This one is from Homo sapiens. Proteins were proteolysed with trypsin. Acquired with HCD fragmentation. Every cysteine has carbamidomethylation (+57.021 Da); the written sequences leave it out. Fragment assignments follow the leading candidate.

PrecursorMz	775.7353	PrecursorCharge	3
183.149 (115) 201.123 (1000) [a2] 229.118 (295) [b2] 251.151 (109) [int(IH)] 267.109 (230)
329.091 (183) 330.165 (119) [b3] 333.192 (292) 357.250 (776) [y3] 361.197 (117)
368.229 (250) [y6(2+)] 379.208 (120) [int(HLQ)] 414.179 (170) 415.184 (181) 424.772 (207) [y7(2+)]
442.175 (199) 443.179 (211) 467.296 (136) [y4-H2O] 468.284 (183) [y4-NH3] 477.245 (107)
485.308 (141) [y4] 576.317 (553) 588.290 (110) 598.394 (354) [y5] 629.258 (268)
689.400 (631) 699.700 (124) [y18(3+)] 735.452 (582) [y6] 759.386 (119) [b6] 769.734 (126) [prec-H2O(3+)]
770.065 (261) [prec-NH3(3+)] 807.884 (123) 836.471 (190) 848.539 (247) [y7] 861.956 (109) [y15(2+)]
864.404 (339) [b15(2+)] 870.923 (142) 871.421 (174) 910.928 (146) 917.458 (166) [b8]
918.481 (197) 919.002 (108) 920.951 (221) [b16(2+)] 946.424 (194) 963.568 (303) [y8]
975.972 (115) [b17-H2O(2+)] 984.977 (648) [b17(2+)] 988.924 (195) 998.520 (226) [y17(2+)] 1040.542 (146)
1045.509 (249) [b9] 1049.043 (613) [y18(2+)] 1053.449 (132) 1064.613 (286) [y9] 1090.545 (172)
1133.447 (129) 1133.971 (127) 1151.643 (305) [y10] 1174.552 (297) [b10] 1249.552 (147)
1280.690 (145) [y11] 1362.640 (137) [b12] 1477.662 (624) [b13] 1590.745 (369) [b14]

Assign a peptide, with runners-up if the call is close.
DLTCLRASQESTDIHLQPLK
Match probability: 0.99